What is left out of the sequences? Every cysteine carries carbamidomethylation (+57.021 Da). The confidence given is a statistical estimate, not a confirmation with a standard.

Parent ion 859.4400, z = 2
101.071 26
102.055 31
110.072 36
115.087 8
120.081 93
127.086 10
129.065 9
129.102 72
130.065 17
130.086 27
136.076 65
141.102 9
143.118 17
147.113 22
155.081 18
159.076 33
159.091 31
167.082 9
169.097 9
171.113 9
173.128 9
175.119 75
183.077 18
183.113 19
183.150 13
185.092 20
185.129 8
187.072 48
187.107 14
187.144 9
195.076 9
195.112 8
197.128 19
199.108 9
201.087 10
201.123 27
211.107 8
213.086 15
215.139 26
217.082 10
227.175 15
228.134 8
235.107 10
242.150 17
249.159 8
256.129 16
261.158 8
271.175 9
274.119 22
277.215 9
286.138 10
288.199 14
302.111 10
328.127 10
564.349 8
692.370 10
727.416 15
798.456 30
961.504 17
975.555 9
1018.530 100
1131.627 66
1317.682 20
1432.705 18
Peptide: DAVN[Deamidated]WLGYAYLYIR - tentative; alternatively DAVNWLGYAYLYIR picked at isotope +1 - tentative
Protein: U5 small nuclear ribonucleoprotein 200 kDa helicase (SNRNP200, O75643); Position in protein: 915-928; Organism: Homo sapiens; Measured neutral mass: 1716.865 Da
Ions assigned for the leading candidate: 175.119: y1 +R | 288.199: y2 +I | 564.349: y4 +LY | 727.416: y5 +Y | 798.456: y6 +A | 961.504: y7 +Y | 1018.530: y8 +G | 1131.627: y9 +L | 1317.682: y10 +W | 1432.705: y11 +N[Deamidated] | 187.072: b2 +DA | 286.138: b3 +V | 271.175: y2-NH3 | 159.076: a2 | 143.118: internal AV-CO | 171.113: internal AV | 235.107: internal YA | 274.119: internal N[Deamidated]W-CO | 302.111: internal N[Deamidated]W | 136.076: imm(Y) | 159.091: imm(W)

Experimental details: Species of origin: Homo sapiens. Experimental condition: strain: HUVEC (primary human umbilical vein endothelial cells); material: endothelial cells; treatment: interleukin 1-beta; extract: nuclear protein fraction; method: label-free DDA, Q Exactive. The peptides come from proteins digested with trypsin. The technique used to fragment the peptides was HCD.